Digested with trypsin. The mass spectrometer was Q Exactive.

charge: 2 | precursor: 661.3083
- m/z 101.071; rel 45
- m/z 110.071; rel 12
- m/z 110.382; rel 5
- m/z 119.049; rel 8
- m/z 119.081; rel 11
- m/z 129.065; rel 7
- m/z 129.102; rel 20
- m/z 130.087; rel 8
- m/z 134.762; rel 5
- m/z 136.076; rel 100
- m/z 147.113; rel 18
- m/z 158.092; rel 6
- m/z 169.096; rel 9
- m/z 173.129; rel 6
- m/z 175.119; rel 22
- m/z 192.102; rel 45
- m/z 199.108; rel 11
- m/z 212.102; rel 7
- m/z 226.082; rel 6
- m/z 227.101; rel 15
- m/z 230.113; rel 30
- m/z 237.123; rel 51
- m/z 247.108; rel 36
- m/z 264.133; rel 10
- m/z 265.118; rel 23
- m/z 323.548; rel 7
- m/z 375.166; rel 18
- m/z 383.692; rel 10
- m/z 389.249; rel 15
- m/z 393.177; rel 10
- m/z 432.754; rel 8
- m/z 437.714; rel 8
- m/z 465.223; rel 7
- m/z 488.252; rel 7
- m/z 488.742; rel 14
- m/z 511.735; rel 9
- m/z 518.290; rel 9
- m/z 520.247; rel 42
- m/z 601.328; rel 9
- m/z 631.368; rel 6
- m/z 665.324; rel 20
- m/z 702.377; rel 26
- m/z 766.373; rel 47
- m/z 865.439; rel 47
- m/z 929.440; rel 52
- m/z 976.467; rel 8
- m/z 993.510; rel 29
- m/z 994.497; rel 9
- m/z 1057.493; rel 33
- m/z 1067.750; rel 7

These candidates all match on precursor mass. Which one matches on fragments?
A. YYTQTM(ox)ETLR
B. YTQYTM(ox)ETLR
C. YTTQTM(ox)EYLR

Option B, YTQYTM(ox)ETLR. The matched b and y ions number 6 for A, 11 for B and 3 for C.

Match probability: 0.99
Annotation: 101.071 Imm-Q | 136.076 Imm-Y | 158.092 y1-NH3 | 175.119 y1 | 212.102 int TQ-H2O | 230.113 int TQ | 237.123 a2 | 247.108 b2-H2O | 265.118 b2 | 375.166 b3-H2O | 383.692 y6 2+ | 389.249 y3 | 393.177 b3 | 465.223 y7 2+ | 518.290 y4 | 520.247 y8-H2O 2+ | 601.328 y5-CH4SO | 665.324 y5 | 702.377 y6-CH4SO | 766.373 y6 | 865.439 y7-CH4SO | 929.440 y7 | 1057.493 y8